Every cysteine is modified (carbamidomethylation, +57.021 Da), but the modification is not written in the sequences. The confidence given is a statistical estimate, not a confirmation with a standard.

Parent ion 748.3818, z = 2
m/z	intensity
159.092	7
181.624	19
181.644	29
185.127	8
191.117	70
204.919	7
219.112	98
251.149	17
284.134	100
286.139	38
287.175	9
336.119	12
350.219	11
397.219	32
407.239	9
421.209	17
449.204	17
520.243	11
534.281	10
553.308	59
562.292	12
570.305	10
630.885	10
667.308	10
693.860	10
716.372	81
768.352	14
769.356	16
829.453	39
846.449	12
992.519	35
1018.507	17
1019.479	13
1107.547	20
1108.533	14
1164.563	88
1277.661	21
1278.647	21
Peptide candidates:
1) FAIGDYIYGVIHGA (confidence 99%)
Mods: none | Precursor mass error: -1.1 ppm | Share of listed intensity explained: 75% | Cleavages seen: 9 of 13 | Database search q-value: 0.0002 | Source protein: Uncharacterized protein YNL134C (YNL134C, P53912) | Protein positions: 83-96 | Termini: one end was not made by the enzyme | Order taken from the database: F1-A2, G9-V10, H12-A14
What each peak is:
159.092	7	none
181.624	19	none
181.644	29	none
185.127	8	AI internal
191.117	70	a2
204.919	7	none
219.112	98	b2
251.149	17	IH internal
284.134	100	y3
286.139	38	IGD internal
287.175	9	none
336.119	12	GDY internal
350.219	11	VIH internal
397.219	32	y4
407.239	9	GVIH internal
421.209	17	none
449.204	17	IGDY internal
520.243	11	none
534.281	10	none
553.308	59	y6
562.292	12	none
570.305	10	none
630.885	10	none
667.308	10	b6
693.860	10	none
716.372	81	y7
768.352	14	none
769.356	16	none
829.453	39	y8
846.449	12	none
992.519	35	y9
1018.507	17	none
1019.479	13	none
1107.547	20	y10
1108.533	14	none
1164.563	88	y11
1277.661	21	y12
1278.647	21	none

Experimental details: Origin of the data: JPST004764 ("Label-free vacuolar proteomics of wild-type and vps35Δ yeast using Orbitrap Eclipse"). The sample was taken from Saccharomyces cerevisiae. Protein digestion was performed with trypsin. Tandem mass spectra were obtained on Orbitrap Eclipse by means of HCD fragmentation.